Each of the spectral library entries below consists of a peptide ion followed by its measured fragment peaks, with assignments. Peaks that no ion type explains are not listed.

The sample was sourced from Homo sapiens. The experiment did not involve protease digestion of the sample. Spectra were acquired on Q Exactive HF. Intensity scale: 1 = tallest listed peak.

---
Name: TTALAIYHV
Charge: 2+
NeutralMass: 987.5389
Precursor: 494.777
mz: [72.082,74.061,86.097,110.072,136.076,157.134,173.092,175.108,185.092,185.129,203.103,255.145,256.130,301.130,418.209,485.249,531.292,602.329,715.415,786.451]
intensity: [0.132,0.213,0.988,0.350,0.337,0.153,0.123,0.742,0.560,0.132,0.446,1.000,0.567,0.267,0.484,0.136,0.139,0.651,0.315,0.321]
ion: ["immonium V","a1","immonium L/I","immonium H","immonium Y","int. AL-CO","int. TA","a2","b2-H2O","int. AL","b2","y2","b3-H2O","int. YH","y3","int. AIYH","y4","y5","y6","y7"]
Match confidence: 99%

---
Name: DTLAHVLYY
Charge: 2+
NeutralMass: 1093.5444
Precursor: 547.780
mz: [86.097,136.076,182.081,189.087,209.103,217.082,237.135,308.172,312.155,322.187,345.144,350.218,421.255,510.267,538.261,609.335,619.320,637.330,722.417,732.402,750.415,913.471]
intensity: [0.366,1.000,0.542,0.140,0.034,0.085,0.034,0.080,0.032,0.071,0.186,0.050,0.104,0.084,0.334,0.080,0.070,0.537,0.141,0.054,0.474,0.033]
ion: ["immonium L/I","immonium Y","y1","a2","int. AH","b2","int. HV","int. AHV","b3-H2O","int. LAH","y2","int. HVL","int. LAHV","a5","b5","a6","b6-H2O","b6","a7","b7-H2O","b7","b8"]
Match confidence: 99%

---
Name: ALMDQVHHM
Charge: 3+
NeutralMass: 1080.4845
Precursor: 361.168
mz: [86.097,101.071,104.053,157.134,247.130,275.125,287.117,424.176,480.222,523.245,634.279,766.329,897.371]
intensity: [1.000,0.088,0.483,0.609,0.084,0.085,0.254,0.243,0.074,0.074,0.171,0.407,0.144]
ion: ["immonium L/I","immonium Q","immonium M","a2","int. HH-CO","int. HH","y2","y3","int. DQVH","y4","y5-NH3","y6","y7"]
Match confidence: 99%